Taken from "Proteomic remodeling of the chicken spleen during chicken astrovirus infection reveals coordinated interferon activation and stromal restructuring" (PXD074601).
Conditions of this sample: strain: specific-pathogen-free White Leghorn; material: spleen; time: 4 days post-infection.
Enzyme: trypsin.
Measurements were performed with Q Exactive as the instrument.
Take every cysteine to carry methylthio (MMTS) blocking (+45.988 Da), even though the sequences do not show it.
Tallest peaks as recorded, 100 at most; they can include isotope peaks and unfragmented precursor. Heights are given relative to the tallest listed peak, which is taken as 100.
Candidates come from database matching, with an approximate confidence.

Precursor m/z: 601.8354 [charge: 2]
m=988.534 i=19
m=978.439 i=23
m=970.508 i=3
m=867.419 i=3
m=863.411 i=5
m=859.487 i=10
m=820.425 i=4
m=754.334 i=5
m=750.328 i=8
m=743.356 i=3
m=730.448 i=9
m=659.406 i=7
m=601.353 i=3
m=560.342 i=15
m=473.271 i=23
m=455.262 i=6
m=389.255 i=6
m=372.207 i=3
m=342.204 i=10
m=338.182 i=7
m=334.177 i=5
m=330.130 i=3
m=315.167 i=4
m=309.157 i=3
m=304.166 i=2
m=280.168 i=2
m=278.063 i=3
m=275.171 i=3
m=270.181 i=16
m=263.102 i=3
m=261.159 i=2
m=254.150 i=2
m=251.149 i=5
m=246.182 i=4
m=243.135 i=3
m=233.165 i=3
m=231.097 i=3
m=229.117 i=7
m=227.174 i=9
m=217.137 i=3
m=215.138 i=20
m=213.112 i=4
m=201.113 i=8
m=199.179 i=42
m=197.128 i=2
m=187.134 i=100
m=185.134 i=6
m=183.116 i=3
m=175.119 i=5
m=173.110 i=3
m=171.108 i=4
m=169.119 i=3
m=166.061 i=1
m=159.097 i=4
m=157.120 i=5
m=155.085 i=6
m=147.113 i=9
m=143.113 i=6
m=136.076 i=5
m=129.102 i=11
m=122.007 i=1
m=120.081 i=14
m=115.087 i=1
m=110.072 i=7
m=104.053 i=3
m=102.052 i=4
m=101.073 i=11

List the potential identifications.
TLEEAVSNIVK
Confidence in the match: 0.99

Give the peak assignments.
147.113  y_1+
246.182  y_2+
560.342  y_5+
659.406  y_6+
730.448  y_7+
859.487  y_8+
988.534  y_9+
215.138  b_2+
129.102  y_1-H2O+
197.128  b_2-H2O+

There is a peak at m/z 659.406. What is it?
The peak at m/z 659.406 is assigned to y_6+, which represents the last 6 residues (VSNIVK), charge 1+.

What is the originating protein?
Coatomer subunit gamma (COPG1, A0A8V1A3D8), residues 817 to 827; number of other genes with the same peptide: 1.

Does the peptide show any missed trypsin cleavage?
It has none.

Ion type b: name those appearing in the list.
b2.